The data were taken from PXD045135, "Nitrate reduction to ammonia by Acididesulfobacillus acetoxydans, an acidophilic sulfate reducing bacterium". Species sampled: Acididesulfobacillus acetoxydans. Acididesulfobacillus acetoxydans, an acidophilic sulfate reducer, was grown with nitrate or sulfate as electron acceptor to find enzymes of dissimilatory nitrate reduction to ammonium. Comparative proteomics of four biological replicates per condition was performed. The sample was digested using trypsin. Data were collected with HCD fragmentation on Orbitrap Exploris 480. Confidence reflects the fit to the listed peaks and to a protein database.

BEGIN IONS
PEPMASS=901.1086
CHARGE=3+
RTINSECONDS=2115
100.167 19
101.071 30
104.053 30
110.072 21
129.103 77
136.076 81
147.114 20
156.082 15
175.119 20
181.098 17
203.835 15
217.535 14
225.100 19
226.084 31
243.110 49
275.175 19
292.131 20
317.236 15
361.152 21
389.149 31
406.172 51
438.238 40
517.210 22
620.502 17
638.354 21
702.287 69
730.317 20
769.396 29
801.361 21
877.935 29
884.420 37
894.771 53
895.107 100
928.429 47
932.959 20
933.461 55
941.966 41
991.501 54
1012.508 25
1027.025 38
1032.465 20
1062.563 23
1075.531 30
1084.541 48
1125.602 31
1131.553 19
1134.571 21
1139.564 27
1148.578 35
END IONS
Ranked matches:
1) QNYQNAVQSEENAVIKDMSIYQK picked at isotope +1, probability 0.65
2) QNYQN[Deamidated]AVQSEENAVIKDMSIYQK, probability 0.25
Deamidation and a 13C precursor both add about 1 Da.
From protein: Methyl-accepting chemotaxis (MCP) signaling domain protein (DEACI_0269, A0A8S0VVJ5); Location: 85-107; Taxon: Acididesulfobacillus acetoxydans
Peak annotations (first sequence):
895.11	prec-NH3+++
136.08	imm. Y
129.10	y1-H2O+
702.29	b6-NH3+
933.46	y16-NH3++
991.50	y17++
894.77	prec-H2O+++
406.17	b3+
243.11	b2+
928.43	b8-H2O+
941.97	y16++
438.24	y3+
1027.03	y18++
884.42	y7+
389.15	b3-NH3+
226.08	b2-NH3+
1125.60	y9+
104.05	imm. M
101.07	a1+
1075.53	y19-NH3++
877.94	y15++
769.40	y6+
1139.56	y20-NH3++
1012.51	y8+
517.21	b4-NH3+
801.36	b7-NH3+
638.35	y5+
292.13	YQ internal
932.96	y16-H2O++
147.11	y1+
225.10	b2-H2O+
275.18	y2+